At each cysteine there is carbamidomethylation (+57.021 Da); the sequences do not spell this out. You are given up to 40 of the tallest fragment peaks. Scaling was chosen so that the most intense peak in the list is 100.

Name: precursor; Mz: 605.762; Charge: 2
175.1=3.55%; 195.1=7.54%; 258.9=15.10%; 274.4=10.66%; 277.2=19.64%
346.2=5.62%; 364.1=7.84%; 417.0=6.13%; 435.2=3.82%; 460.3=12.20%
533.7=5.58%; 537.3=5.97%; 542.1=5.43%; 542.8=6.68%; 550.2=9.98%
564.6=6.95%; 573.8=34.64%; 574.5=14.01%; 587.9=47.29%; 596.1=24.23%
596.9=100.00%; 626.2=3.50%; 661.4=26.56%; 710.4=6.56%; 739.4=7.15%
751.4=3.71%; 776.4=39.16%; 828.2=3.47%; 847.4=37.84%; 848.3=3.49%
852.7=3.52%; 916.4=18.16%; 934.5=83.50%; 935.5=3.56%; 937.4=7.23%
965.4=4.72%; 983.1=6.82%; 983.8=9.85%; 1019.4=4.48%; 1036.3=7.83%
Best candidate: M(ox)ESADSNWVR
Certainty: very strong
Other possibilities: none
Modifications: oxidation on M1
Intensity explained: 63%
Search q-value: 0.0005
Order not shown by the fragments: M1-E2
Assignments: 175.1 y1, 274.4 y2, 277.2 b2, 346.2 b3-H2O, 364.1 b3, 435.2 b4, 460.3 y3, 550.2 b5, 574.5 y4, 596.9 prec-H2O²⁺, 661.4 y5, 751.4 b7, 776.4 y6, 847.4 y7, 848.3 y7+i, 934.5 y8, 935.5 y8+i, 937.4 b8, 1019.4 b9-NH3

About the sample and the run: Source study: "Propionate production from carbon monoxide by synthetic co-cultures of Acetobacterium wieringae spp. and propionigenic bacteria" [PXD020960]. Species listed for the study: Acetobacterium wieringae and Anaerotignum neopropionicum DSM 3847. Experimental condition: strain: Acetobacterium wieringae strain JM + Anaerotignum neopropionicum DSM 3847; material: cell pellet; treatment: carbon monoxide with 20 mM acetate; medium: basal medium with 1 mM formate, 0.1 g/L yeast extract, 20 mM acetate, CO/N2/CO2 (50:30:20) headspace; time: day 15; extract: SDS lysate, in-gel trypsin digest; fraction: gel slice 3. The peptides result from digestion with trypsin. Spectra from LTQ Orbitrap, fragmentation method CID. Fragment tolerance: 0.5 m/z.